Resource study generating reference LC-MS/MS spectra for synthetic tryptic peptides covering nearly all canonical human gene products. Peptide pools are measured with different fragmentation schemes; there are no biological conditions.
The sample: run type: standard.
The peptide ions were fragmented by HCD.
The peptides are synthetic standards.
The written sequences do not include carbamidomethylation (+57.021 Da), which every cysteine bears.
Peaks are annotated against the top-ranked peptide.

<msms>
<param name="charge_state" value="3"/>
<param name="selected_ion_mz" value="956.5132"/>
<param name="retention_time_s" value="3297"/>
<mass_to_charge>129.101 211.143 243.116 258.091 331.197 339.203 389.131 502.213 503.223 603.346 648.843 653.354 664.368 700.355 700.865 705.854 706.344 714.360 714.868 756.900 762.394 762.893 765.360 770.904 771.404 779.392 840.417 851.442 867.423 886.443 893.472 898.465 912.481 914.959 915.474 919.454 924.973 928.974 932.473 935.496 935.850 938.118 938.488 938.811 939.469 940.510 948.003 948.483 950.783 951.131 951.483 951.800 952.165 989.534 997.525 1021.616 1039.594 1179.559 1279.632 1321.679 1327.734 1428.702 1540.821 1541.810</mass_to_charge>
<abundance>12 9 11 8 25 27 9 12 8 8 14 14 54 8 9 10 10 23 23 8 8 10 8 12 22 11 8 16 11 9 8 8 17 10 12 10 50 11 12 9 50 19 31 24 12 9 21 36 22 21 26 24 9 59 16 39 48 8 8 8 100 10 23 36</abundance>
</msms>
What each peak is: 1327.734 is y12, 989.534 is y9, 664.368 is y12(2+), 1039.594 is b9, 339.203 is internal-PLQ, 331.197 is y3, 714.868 is b12(2+) 13C, 1540.821 is b13, 714.360 is b12(2+), 648.843 is b11(2+), 129.101 is y1-H2O, 502.213 is internal-LPCM, 770.904 is b13(2+), 779.392 is y7, 762.893 is b13-NH3(2+) 13C, 914.959 is y16(2+), 705.854 is b12-NH3(2+), 389.131 is internal-PCM, 1279.632 is b11-NH3, 762.394 is b13-NH3(2+)
Peptide: KLLNLCSPLPCMIPLQPLGYEVPSK (good)
Modified residues: only the fixed ones
Precursor error: +0.7 ppm
Bonds covered: 7 of 24
Observed mass: 2866.518 Da
Order not fixed by the main ion series: K1-L9, P10-C11, P14-Q16, P17-L18, G19-V22, P23-K25